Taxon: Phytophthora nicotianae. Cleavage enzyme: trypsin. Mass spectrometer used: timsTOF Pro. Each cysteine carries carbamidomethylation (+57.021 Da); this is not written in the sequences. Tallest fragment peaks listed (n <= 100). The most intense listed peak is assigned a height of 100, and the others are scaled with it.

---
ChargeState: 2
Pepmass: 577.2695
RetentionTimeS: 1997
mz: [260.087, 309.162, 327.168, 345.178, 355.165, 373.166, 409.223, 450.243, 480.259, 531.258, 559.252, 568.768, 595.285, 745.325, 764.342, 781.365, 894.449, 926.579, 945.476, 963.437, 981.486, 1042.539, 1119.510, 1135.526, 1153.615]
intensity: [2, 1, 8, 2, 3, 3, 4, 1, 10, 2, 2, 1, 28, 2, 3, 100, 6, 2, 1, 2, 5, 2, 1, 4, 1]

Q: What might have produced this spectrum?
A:
  GDSIWDAFSR (prob. 0.99)

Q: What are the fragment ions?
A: y6+ (781.365), y5+ (595.285), y4+ (480.259), y7+ (894.449), y8+ (981.486), y3+ (409.223), b4-H2O+ (355.165), y6-NH3+ (764.342), b4+ (373.166), a4+ (345.178), b7+ (745.325), b5+ (559.252), a5+ (531.258), b3+ (260.087)

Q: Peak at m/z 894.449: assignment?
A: m/z 894.449 is labelled y7+, which refers to the last 7 residues (IWDAFSR), charge 1+.

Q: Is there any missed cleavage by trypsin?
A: Count: 0.

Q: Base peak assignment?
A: m/z 781.365 is y6+: the last 6 residues (WDAFSR), charge 1+.

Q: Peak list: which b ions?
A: b3, b4, b5 and b7.